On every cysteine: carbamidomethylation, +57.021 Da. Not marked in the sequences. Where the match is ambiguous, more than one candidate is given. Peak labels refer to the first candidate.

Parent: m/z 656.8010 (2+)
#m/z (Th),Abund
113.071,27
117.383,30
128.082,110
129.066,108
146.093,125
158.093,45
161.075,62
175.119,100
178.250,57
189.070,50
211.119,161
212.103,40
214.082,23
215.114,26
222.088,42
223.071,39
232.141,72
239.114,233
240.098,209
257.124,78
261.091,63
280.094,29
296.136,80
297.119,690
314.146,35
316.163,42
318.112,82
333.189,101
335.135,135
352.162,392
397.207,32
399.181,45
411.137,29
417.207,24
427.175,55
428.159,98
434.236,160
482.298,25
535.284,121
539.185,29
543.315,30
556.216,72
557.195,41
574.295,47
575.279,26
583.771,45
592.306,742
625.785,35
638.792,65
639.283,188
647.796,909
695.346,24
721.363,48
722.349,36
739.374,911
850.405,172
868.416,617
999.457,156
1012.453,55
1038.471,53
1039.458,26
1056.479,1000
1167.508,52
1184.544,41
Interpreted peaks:
158.093 → y1-NH3
161.075 → GM-CO internal
175.119 → y1
189.070 → GM internal
215.114 → y2-NH3
232.141 → y2
239.114 → b2-H2O
240.098 → b2-NH3
257.124 → b2
261.091 → ME internal
296.136 → b3-H2O
297.119 → b3-NH3
314.146 → b3
316.163 → y3-NH3
318.112 → GME internal
333.189 → y3
417.207 → y4-NH3
427.175 → b4-H2O
428.159 → b4-NH3
434.236 → y4
535.284 → y5
556.216 → b5-H2O
574.295 → y6-H2O
575.279 → y6-NH3
583.771 → y11-H2O++
592.306 → y6
647.796 → precursor-H2O++
721.363 → y7-H2O
722.349 → y7-NH3
739.374 → y7
850.405 → y8-H2O
868.416 → y8
999.457 → y9
1038.471 → y10-H2O
1039.458 → y10-NH3
1056.479 → y10
1167.508 → y11-NH3
1184.544 → y11
Top hit: QQGMEFGTTTGR
Match probability: 99%
Could also be: none in contention
Formula: C53H85N17O20S
Error: -0.2 ppm
Intensity explained: 79%
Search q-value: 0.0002
Observed mass: 1311.587 Da

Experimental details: Sample: Moorella thermoacetica ATCC 39073. Experimental condition: strain: ATCC 39073. The digestion used trypsin. How were the spectra acquired? On Orbitrap Fusion Lumos, using HCD.